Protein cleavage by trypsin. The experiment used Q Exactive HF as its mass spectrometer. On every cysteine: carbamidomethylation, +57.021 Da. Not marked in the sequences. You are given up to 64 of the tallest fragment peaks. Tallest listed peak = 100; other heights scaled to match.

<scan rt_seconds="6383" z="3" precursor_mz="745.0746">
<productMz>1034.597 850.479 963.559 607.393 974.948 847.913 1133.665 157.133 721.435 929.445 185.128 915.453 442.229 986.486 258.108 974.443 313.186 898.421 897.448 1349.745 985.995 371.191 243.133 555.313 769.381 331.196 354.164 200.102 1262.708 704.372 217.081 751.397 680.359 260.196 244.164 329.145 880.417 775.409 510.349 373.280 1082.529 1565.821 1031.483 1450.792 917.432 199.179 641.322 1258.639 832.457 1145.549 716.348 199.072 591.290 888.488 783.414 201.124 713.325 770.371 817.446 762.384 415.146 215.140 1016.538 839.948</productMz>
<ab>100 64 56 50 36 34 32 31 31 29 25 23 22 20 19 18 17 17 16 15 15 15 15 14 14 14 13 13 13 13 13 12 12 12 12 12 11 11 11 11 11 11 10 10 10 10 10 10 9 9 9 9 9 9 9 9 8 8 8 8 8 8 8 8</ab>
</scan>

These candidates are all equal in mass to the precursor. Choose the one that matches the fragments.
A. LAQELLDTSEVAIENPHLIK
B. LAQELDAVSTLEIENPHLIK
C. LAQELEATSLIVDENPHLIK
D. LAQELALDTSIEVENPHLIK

It is A, LAQELLDTSEVAIENPHLIK. b and y ion matches: 17 for A, 12 for B, 11 for C and 11 for D.

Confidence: 0.99
Labelled peaks:
157.133  a2
185.128  b2
199.072  internal DT-H2O
200.102  internal AQ
215.140  internal EL-CO
217.081  internal DT
243.133  internal EL
258.108  internal QE
260.196  y2
313.186  b3
329.145  internal AQE
371.191  internal QEL
373.280  y3
442.229  b4
555.313  b5
607.393  y5
721.435  y6
832.457  y7-H2O
839.948  y15++
850.479  y7
963.559  y8
1016.538  y18-NH3++
1034.597  y9
1082.529  b10-H2O
1133.665  y10
1262.708  y11
1349.745  y12
1450.792  y13
1565.821  y14